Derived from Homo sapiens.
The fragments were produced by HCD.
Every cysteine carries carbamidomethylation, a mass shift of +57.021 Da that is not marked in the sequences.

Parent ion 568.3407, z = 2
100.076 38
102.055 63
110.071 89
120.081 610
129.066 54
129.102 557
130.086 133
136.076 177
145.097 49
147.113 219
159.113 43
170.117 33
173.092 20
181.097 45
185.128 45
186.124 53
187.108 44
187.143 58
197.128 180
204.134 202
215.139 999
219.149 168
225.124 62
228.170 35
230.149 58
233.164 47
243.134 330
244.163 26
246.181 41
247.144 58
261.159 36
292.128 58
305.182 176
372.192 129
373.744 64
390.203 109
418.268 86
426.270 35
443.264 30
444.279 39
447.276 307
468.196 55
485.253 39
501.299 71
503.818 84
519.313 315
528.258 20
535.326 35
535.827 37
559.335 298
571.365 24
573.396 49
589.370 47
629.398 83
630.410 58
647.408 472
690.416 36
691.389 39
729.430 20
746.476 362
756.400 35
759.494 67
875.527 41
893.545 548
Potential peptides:
* Q(deam)IFVKTLTGK 0.99
PTMs: deamidation on Q1
Molecular formula: C53H90N12O15
Calculated mass: 1134.6649 Da
Precursor mass error: +1.7 ppm
Order taken from the database: none
Marked peaks: 147.113 -> y1, 204.134 -> y2, 305.182 -> y3, 418.268 -> y4, 519.313 -> y5, 647.408 -> y6, 746.476 -> y7, 373.744 -> y7²⁺, 893.545 -> y8, 447.276 -> y8²⁺, 503.818 -> y9²⁺, 243.134 -> b2, 390.203 -> b3, 129.102 -> y1-H2O, 130.086 -> y1-NH3, 186.124 -> y2-H2O, 187.108 -> y2-NH3, 501.299 -> y5-H2O, 629.398 -> y6-H2O, 875.527 -> y8-H2O, 225.124 -> b2-H2O, 372.192 -> b3-H2O, 102.055 -> a1, 215.139 -> a2, 559.335 -> prec-H2O²⁺, 219.149 -> internal FV-CO, 228.170 -> internal VK, 230.149 -> internal KT, 233.164 -> internal IF-CO, 247.144 -> internal FV, 261.159 -> internal IF, 444.279 -> internal KTLT, 120.081 -> imm. F